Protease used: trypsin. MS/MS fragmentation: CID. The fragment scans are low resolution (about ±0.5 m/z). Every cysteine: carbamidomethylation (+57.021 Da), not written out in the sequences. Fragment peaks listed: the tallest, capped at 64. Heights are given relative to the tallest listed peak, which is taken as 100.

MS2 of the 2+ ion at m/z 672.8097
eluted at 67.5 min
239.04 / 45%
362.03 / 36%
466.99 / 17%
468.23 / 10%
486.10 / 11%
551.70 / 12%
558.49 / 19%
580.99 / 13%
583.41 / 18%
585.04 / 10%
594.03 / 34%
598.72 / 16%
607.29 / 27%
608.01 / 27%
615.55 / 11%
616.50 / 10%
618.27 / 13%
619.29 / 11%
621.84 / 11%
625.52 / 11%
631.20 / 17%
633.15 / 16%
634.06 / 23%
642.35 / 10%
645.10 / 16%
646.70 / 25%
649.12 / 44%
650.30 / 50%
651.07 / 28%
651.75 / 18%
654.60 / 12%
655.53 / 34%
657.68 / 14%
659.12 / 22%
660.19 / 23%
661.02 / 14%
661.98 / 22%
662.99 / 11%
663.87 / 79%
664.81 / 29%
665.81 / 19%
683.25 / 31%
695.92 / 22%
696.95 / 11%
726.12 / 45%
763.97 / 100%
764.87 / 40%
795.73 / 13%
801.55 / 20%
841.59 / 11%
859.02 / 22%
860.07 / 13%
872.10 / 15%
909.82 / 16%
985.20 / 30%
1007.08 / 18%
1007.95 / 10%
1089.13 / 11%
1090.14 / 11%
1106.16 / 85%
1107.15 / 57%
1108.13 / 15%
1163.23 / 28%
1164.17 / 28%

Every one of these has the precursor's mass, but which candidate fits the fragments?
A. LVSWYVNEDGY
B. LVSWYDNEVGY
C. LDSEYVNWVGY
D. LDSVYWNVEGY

Answer: B
The counts of b and y ions that match are 7 for A, 11 for B, 5 for C and 6 for D.

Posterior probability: 99%
Peak labels:
m/z 239.04: y2
m/z 466.99: y4
m/z 486.10: b4
m/z 580.99: y5
m/z 631.20: b5-H2O
m/z 649.12: b5
m/z 663.87: precursor-H2O++
m/z 695.92: y6
m/z 696.95: y6 13C
m/z 763.97: b6
m/z 764.87: b6 13C
m/z 859.02: y7
m/z 1007.08: b8
m/z 1007.95: b8 13C
m/z 1089.13: b9-NH3
m/z 1106.16: b9
m/z 1107.15: b9 13C
m/z 1163.23: b10